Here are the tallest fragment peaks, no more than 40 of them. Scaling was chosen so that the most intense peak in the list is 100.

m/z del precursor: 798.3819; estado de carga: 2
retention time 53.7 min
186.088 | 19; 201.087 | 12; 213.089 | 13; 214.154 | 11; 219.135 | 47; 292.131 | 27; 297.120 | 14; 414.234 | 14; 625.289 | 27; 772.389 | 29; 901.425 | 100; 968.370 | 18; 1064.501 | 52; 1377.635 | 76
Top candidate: KGDIAESAEYQGGALS
Probability correct: 90%
Other possibilities: none
Molecular formula: C67H106N18O27
Precursor mass error: +1.1 ppm
Explained intensity: 88%
Cleavages seen: 6 of 15
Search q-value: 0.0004
Fragment assignments: 219.14 is y2 | 414.23 is b4 | 772.39 is b8 | 901.43 is b9 | 1064.50 is b10 | 625.29 is b12^2 | 1377.64 is b14 | 186.09 is int(QG) | 201.09 is int(AE) | 292.13 is int(YQ)

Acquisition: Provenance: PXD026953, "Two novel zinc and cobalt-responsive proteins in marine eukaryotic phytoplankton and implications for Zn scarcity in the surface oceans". Experimental condition: organism: Thalassiosira pseudonana; strain: CCMP1335; material: whole cells; treatment: cobalt added (no zinc); time: log phase; medium: EDTA-buffered trace metal seawater medium. The peptides result from digestion with trypsin. Data were collected on Q Exactive.